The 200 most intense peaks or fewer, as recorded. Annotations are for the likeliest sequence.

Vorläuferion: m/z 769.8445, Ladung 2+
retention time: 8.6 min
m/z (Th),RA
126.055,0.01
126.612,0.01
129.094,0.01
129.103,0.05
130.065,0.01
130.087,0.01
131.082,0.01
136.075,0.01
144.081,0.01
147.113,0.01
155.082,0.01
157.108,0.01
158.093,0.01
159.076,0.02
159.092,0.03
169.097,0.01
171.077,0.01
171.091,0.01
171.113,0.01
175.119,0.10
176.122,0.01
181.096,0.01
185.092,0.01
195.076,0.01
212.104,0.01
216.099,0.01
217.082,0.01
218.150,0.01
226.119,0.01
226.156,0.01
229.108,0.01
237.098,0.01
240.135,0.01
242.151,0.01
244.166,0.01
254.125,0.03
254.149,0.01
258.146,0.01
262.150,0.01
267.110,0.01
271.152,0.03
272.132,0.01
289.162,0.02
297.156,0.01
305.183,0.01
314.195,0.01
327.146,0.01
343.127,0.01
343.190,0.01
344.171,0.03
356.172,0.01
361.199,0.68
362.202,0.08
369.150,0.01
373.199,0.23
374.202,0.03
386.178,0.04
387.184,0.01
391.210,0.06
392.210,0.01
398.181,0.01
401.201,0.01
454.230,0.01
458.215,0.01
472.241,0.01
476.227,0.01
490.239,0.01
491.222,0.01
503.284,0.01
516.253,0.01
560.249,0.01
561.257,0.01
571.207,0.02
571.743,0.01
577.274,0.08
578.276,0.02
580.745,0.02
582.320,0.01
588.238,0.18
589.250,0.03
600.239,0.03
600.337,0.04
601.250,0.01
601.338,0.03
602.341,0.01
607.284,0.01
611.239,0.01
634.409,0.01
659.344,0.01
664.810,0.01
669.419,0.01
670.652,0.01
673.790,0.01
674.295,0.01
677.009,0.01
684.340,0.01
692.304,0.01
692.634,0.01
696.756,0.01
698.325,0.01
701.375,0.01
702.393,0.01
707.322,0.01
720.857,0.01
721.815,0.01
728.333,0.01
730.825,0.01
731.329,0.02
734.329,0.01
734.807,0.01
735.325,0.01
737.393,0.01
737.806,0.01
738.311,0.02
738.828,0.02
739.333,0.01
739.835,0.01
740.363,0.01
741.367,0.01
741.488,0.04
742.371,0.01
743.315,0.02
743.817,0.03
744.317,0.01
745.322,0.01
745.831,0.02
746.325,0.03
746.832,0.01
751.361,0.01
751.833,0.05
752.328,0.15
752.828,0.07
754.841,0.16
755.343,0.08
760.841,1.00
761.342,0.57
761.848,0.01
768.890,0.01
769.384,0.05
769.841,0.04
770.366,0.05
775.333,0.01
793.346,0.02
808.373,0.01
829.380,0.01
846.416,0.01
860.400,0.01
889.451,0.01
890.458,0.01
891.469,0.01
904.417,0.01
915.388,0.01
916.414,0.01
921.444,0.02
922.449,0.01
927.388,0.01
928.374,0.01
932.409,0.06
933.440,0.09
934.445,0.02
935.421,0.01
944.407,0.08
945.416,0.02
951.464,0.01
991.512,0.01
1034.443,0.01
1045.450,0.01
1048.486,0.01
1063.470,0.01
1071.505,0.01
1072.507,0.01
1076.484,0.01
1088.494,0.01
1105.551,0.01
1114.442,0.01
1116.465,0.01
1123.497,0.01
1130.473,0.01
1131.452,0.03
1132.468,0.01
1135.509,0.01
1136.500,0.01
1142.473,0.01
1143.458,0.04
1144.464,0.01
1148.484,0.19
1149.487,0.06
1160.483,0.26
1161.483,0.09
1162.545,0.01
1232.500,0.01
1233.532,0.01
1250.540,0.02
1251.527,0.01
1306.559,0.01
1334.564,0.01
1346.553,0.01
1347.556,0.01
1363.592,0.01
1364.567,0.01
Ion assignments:
y_1 +K 147.113
b_3 +RFG 361.199
b_4 +E 490.239
b_5 +S 577.274
b_6 +D 692.304
b_7 +T 793.346
y_1-H2O 129.103
y_1-NH3 130.087
y_6-H2O 728.333
y_7-H2O 829.380
y_8-H2O 944.407
y_10-H2O 1160.483
y_10-H2O^2 580.745
y_12-H2O 1364.567
b_3-H2O 343.190
b_3-NH3 344.171
b_5-NH3 560.249
b_6-H2O 674.295
b_7-H2O 775.333
precursor-H2O^2 760.841
precursor^2 769.841
int ES 217.082
b_3 13C 362.202
b_5 13C 578.276
precursor-H2O^2 13C 761.342
precursor-H2O^2 13C2 761.848
y_8-H2O 13C 945.416
y_10-H2O 13C 1161.483
Top candidate: RFGESDTENQNNK (85%)
From protein: Eukaryotic translation initiation factor 2-alpha kinase 1 (EIF2AK1, Q9BQI3); Taxon: Homo sapiens; Measured neutral mass: 1537.674 Da

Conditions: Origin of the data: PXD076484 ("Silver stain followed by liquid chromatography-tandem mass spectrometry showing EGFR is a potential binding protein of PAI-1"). Taxon: Homo sapiens. Sample details: strain: Panc-1; material: pancreatic ductal adenocarcinoma cells; treatment: pull-down with bait Flag-PAI-1; extract: anti-Flag immunoprecipitate. Protein cleavage by trypsin. The spectra come from Q Exactive Plus, and fragmentation was by HCD.